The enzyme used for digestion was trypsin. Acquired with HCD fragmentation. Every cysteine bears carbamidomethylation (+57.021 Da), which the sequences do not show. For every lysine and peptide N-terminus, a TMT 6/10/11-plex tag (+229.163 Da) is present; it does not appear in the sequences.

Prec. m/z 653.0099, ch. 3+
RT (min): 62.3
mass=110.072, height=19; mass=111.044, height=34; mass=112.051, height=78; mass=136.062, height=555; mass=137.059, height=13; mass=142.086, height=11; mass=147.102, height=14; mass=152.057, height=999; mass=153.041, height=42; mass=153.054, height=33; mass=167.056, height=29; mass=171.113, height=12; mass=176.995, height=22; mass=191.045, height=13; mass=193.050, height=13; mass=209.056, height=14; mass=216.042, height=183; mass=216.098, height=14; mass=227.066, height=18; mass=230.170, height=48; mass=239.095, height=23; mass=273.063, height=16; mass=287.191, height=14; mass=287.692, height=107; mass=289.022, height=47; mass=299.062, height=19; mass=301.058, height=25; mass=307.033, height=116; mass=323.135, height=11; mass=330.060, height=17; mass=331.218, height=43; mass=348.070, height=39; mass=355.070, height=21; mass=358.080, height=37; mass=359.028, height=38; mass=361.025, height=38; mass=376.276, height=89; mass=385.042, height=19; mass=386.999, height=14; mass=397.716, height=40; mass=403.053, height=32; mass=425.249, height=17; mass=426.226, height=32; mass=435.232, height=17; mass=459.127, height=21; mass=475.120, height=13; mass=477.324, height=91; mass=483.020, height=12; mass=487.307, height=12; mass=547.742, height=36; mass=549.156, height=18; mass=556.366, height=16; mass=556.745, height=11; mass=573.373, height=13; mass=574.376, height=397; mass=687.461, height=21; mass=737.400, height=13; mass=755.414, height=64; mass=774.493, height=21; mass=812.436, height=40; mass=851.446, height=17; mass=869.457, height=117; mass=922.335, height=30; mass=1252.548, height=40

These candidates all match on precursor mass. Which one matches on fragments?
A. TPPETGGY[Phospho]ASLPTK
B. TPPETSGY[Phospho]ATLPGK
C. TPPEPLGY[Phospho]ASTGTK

A, namely TPPETGGY[Phospho]ASLPTK.

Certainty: almost certain
Peak assignments:
216.04: immonium Y(ph)
216.10: TGG internal
230.17: tag ion
287.69: y3++
331.22: b1
358.08: GGY[Phospho] internal
376.28: y1
459.13: TGGY[Phospho] internal
477.32: y2
556.37: y3-H2O
574.38: y3
687.46: y4
737.40: b5-H2O
755.41: b5
774.49: y5
812.44: b6
851.45: b7-H2O
869.46: b7
1252.55: b10-H2O